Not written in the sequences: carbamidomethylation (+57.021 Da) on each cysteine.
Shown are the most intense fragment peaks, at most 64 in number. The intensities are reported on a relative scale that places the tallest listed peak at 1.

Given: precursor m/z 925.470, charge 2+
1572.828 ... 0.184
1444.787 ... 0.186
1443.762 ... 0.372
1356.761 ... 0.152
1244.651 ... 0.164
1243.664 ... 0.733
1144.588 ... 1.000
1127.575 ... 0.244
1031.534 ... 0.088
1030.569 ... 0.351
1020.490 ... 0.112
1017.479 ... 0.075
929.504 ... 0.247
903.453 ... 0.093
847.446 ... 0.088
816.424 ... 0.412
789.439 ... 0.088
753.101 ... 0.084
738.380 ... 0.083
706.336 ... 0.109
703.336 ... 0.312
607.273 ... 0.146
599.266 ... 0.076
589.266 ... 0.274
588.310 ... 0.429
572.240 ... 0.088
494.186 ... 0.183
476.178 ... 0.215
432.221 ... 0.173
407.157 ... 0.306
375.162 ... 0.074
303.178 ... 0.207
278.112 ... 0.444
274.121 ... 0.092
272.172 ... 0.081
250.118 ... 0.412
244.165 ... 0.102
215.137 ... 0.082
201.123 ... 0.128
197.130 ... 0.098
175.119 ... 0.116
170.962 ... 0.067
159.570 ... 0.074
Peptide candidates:
- NYESLVNTLLDGVEQR [99%]
Elemental formula: C79H128N22O29
Monoisotopic mass: 1848.9218 Da
Matched intensity: 82%
Cleavages seen: 13 of 15
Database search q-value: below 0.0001
Neutral mass: 1848.925 Da
Fragment ions: 1144.588: y_10+, 1243.664: y_11+, 278.112: b_2+, 588.310: y_5+, 250.118: a_2+, 816.424: y_7+, 1443.762: y_13+, 1030.569: y_9+, 703.336: y_6+, 407.157: b_3+, 589.266: b_5-H2O+, 929.504: y_8+, 1127.575: y_10-NH3+, 476.178: b_4-H2O+, 303.178: y_2+, 1572.828: y_14+, 494.186: b_4+, 432.221: y_3+, 1356.761: y_12+, 607.273: b_5+, 201.123: internal-SL, 175.119: y_1+, 706.336: b_6+, 197.130: internal-TL-H2O, 215.137: internal-TL, 1017.479: b_9-NH3+

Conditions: Sampled organism(s): Cricetulus griseus. Recorded for this sample: strain: CHO-K1 (monoclonal antibody producing); material: cells; medium: SFM-II; treatment: 37 °C (no shift). Digestion of the proteins employed trypsin. Spectra were acquired by HCD fragmentation; the instrument was Orbitrap Eclipse.